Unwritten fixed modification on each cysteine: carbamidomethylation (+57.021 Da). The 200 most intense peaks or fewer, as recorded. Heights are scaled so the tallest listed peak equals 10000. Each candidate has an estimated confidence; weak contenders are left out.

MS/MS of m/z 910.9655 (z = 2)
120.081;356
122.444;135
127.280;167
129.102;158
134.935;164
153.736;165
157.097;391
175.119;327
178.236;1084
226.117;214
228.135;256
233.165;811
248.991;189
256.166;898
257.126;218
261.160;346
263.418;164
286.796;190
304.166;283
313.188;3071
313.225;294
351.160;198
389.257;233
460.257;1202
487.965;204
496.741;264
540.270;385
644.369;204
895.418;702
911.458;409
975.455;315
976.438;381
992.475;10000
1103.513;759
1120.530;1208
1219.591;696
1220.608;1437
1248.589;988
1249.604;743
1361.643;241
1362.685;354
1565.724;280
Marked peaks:
y1 175.119
y4 540.270
y8 895.418
y9 992.475
y9++ 496.741
y10 1120.530
y11 1248.589
b1 157.097
b2 256.166
b3 313.188
b4 460.257
y9-NH3 975.455
y10-NH3 1103.513
a1 129.102
internal-QP 226.117
internal-FL-CO 233.165
internal-QQ 257.126
internal-FL 261.160
internal-VGF 304.166
imm(F) 120.081
Putative peptide: (carb)-LVGFLQQPGPNSPHMR - 90%
Mods: carbamylation on the N-terminus; Formula: C80H125N25O22S; Precursor error: +0.7 ppm; Bonds covered: 10 of 15; Source protein: Protein DEK (LOC113494226, A0A7E5VIU7); Protein's organism: Trichoplusia ni; Neutral mass: 1819.916 Da; Stretches of unproven order: G9-S12, P13-M15

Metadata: Organisms in this study: Spodoptera frugiperda and Trichoplusia ni. The sample: strain: High Five; material: cells; extract: tryptic peptides, high pH reversed-phase prefractionated; method: MaxQuant Andromeda peak list, HCD FTMS. Proteins were cut into peptides with trypsin. Where isotope peaks gave a fragment's charge, it was converted to its singly charged m/z.